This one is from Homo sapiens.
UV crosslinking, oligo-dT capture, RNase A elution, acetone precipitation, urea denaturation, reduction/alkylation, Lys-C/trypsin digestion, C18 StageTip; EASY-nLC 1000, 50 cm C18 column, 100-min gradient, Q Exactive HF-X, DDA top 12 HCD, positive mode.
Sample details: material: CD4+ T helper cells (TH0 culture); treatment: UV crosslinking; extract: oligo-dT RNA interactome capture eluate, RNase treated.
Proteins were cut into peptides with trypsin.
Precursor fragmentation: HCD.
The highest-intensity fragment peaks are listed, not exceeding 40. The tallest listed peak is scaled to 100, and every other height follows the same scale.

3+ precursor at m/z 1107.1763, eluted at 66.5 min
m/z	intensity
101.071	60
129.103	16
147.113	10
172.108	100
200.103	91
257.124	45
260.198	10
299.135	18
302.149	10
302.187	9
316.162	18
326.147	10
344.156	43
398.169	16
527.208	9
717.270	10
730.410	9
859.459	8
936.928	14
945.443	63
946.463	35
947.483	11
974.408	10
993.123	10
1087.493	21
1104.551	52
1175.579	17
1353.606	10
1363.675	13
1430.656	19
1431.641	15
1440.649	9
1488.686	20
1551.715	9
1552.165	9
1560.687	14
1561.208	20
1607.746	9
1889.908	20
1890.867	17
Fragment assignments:
- y1, 147.113
- y2, 260.198
- y6, 730.410
- y7, 859.459
- y10, 1104.551
- y11, 1175.579
- y13, 1363.675
- y15, 1607.746
- y18++, 945.443
- y28++, 1488.686
- b2, 200.103
- b3, 257.124
- b4, 344.156
- b14, 1430.656
- y1-H2O, 129.103
- y18-NH3++, 936.928
- y27-NH3++, 1431.641
- y30-H2O++, 1551.715
- b4-H2O, 326.147
- a1, 101.071
- a2, 172.108
- a4, 316.162
- int PGQD, 398.169
- int PGQDE, 527.208
Peptide: [Carbamidomethyl]-AAGSPSSSDQDEKLPGQDESTAGTSEQNDILK (prob. 0.40)